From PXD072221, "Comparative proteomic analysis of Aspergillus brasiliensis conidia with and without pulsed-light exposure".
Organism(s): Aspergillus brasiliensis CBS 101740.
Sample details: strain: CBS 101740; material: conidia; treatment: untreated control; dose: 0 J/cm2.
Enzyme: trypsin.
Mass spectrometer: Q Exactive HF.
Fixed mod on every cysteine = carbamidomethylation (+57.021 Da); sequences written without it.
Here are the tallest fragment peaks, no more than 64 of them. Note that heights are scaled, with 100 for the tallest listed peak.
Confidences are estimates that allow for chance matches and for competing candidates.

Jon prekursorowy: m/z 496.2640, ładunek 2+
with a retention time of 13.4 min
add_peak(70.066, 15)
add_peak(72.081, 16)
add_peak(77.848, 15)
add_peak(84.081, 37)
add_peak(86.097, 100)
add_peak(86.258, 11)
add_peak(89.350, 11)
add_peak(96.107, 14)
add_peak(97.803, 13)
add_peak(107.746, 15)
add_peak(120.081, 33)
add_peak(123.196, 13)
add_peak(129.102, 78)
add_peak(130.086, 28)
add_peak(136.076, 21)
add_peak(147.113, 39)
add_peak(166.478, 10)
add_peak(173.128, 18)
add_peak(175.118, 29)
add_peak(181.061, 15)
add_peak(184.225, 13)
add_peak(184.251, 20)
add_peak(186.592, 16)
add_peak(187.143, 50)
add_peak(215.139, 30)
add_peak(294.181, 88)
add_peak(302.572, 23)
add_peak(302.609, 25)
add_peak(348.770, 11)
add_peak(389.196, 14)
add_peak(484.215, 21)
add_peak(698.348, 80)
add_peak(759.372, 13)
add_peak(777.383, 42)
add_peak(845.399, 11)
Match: ITPRDDFK
Conf.: very likely
Modifications: none
Error: +0.0 ppm
Matched intensity: 69%
Bond coverage: 3 of 7
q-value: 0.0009
Source protein: Elongation factor 2 (ASPBRDRAFT_400991, A0A1L9UWY7)
Organism: Aspergillus brasiliensis
Precursor neutral mass: 990.513 Da
Residues the ladder does not order: I1-T2, P3-D6
Fragment assignments: 70.066 [Imm-P], 84.081 [Imm-K-NH3], 86.097 [Imm-L/I], 120.081 [Imm-F], 129.102 [y1-H2O], 130.086 [y1-NH3], 147.113 [y1], 187.143 [a2], 215.139 [b2], 294.181 [y2], 389.196 [y6^2], 484.215 [internal PRDD], 698.348 [b6], 759.372 [y6-H2O], 777.383 [y6], 845.399 [b7]